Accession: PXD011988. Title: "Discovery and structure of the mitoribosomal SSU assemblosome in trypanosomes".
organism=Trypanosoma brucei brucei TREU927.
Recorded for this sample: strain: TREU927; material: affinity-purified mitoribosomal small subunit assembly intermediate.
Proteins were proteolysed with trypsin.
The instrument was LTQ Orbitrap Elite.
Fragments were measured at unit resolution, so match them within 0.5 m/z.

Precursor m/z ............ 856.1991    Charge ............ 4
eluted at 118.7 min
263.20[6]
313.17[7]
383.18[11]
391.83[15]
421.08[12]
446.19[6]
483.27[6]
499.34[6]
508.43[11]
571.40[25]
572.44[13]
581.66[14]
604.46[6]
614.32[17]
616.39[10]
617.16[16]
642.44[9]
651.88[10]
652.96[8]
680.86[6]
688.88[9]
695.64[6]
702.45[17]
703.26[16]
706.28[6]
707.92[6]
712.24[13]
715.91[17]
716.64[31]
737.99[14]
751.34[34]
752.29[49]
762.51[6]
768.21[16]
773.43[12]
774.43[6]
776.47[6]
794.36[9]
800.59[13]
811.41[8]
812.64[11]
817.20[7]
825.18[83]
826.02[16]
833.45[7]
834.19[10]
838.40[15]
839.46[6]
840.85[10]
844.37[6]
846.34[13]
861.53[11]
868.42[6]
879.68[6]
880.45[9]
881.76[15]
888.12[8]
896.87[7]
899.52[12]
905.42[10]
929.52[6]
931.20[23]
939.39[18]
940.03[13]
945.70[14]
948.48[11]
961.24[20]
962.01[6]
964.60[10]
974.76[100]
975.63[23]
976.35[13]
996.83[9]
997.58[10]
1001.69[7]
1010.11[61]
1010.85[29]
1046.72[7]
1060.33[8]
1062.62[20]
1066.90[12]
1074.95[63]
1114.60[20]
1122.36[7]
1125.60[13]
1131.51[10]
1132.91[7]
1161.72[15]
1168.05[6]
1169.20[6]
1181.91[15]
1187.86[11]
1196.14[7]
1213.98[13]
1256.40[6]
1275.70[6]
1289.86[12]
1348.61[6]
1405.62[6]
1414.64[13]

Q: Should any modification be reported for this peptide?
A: No, nothing to report.

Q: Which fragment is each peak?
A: 313.17 -> b3, 499.34 -> y9++, 571.40 -> y5, 616.39 -> y11++, 642.44 -> b6, 651.88 -> y12++, 715.91 -> y13++, 751.34 -> y14++, 800.59 -> b8, 812.64 -> y7, 825.18 -> y15++, 881.76 -> y16++, 929.52 -> b9-H2O, 939.39 -> y17++, 961.24 -> b18++, 974.76 -> y18++, 996.83 -> b19++, 997.58 -> y9, 1010.11 -> y19++, 1062.62 -> b10, 1074.95 -> y20++ or y30+++, 1131.51 -> y21++, 1161.72 -> b11

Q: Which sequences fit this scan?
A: QALTEVSAFDVLEAADLFAQAFSNALKPAVER
Confidence: secure, 98%
Other candidates: nothing close

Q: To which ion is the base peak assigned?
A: m/z 974.76 is labelled y18++, which refers to the last 18 residues (ADLFAQAFSNALKPAVER), charge 2+.

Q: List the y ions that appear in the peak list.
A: y5, y7, y9, y11, y12, y13, y14, y15, y16, y17, y18, y19 and y21.